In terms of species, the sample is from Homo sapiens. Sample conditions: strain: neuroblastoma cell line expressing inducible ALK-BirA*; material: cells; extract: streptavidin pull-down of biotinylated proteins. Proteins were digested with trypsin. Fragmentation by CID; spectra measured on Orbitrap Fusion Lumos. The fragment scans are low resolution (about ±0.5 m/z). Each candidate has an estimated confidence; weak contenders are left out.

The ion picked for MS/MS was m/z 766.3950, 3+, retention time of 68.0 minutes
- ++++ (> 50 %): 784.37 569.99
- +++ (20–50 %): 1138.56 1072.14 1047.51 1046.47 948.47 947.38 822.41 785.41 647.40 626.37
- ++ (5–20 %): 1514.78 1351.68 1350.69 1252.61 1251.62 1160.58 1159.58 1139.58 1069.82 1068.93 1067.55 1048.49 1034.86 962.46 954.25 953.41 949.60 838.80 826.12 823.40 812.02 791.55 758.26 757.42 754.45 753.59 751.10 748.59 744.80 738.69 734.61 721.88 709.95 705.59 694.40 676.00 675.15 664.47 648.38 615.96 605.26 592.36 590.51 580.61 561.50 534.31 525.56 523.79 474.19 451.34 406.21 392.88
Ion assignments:
ion	m/z
y7++	392.88
b1+	406.21
y8++	474.19
y9++	523.79
b6++	534.31
y10++	580.61
b2+	592.36
y11++	615.96
b8++	626.37
y6+	647.40
y6+ isotope	648.38
b9++	676.00
y13++	738.69
b10-H2O++	748.59
b10++	757.42
y7+	784.37
y7+ isotope	785.41
b4+	822.41
b4+ isotope	823.40
b11++	826.12
y8+	947.38
y8+ isotope	948.47
b5+	953.41
b14++	962.46
y9+	1046.47
y9+ isotope	1047.51
b6+	1067.55
b7+	1138.56
b7+ isotope	1139.58
y10+	1159.58
y10+ isotope	1160.58
b8+	1251.62
b8+ isotope	1252.61
b9+	1350.69
b9+ isotope	1351.68
Best match: [TMTpro]-TWTEMNAIVYHGSQISR, firm, 99%
Formula: C95[13C]7H158N26[15N]2O30S
Theoretical neutral mass: 2296.1595 Da
Error: +1.6 ppm
Protein match: Chromodomain-helicase-DNA-binding protein 6 (CHD6, Q8TD26)
Organism: Homo sapiens
Stretches of unproven order: T3-E4, G12-Q14, I15-R17